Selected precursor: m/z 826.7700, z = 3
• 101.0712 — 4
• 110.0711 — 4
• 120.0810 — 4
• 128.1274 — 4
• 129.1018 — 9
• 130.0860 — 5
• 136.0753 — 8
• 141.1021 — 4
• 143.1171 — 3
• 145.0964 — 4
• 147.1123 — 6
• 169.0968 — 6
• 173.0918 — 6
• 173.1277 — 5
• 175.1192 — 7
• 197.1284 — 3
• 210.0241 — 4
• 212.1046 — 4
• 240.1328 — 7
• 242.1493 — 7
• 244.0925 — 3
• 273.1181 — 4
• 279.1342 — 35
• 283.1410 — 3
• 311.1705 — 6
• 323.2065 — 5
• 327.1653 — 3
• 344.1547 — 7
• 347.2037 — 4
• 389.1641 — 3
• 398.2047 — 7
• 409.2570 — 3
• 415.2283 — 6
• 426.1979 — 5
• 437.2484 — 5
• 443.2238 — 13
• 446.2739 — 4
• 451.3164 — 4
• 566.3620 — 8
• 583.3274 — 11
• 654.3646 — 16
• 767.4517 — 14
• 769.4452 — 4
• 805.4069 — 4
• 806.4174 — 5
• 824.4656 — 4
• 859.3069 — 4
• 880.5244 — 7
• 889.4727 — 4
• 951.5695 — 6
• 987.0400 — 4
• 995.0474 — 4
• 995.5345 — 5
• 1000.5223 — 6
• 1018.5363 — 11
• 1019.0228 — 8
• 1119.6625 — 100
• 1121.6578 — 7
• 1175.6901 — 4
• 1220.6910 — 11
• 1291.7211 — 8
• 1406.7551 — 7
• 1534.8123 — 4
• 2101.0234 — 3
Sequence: ATGNVSTAELQDATPAALLAHVTAR (confidence 99%)
Formula: C105H176N32O37 | Theoretical neutral mass: 2477.2874 Da | Error: +0.3 ppm | Intensity explained: 59% | Cleavages seen: 16 of 24 | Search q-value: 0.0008 | Stretches of unproven order: A1-T2, G3-N4, S6-E9, D12-A13, P15-A16, T23-A24
Peak annotations: 101.0712 immonium Q | 110.0711 immonium H | 141.1021 int PA-CO | 145.0964 a2 | 169.0968 int PA | 173.0918 b2 | 175.1192 y1 | 212.1046 b3-H2O | 240.1328 int PAA | 242.1493 int LQ | 244.0925 int QD | 273.1181 int TGN | 344.1547 b4 | 347.2037 y3 | 389.1641 int STAE | 415.2283 a5 | 426.1979 b5-NH3 | 443.2238 b5 | 446.2739 y4 | 583.3274 y5 | 654.3646 y6 | 767.4517 y7 | 824.4656 y16(2+) | 880.5244 y8 | 951.5695 y9 | 1018.5363 y20(2+) | 1119.6625 y11 | 1220.6910 y12 | 1406.7551 y14 | 1534.8123 y15

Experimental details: The sample was digested using trypsin. The peak lists were processed by MaxQuant, which moves fragments of known charge to their 1+ m/z.